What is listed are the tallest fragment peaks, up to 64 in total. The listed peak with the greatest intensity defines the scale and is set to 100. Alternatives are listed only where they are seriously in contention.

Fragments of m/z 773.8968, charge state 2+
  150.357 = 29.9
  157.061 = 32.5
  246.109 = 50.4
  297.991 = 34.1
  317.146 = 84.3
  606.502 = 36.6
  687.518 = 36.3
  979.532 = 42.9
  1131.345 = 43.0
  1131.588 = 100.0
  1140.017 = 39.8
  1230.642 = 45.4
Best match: SSAAVSTSKLNYYR
Certainty: uncertain, 60%
Other possibilities: another sequence or form - uncertain, 40%
Precursor neutral mass: 1545.779 Da
Marked peaks: 157.061 [b2-H2O], 246.109 [b3], 317.146 [b4], 1131.588 [y9], 1230.642 [y10]

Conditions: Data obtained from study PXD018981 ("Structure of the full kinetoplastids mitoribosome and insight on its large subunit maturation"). Organisms in this study: Leishmania tarentolae and Trypanosoma cruzi cruzi. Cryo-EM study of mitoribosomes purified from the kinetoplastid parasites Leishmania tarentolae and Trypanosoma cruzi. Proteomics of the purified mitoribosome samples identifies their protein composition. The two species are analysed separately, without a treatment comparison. The protease here was trypsin. MS used: Q Exactive.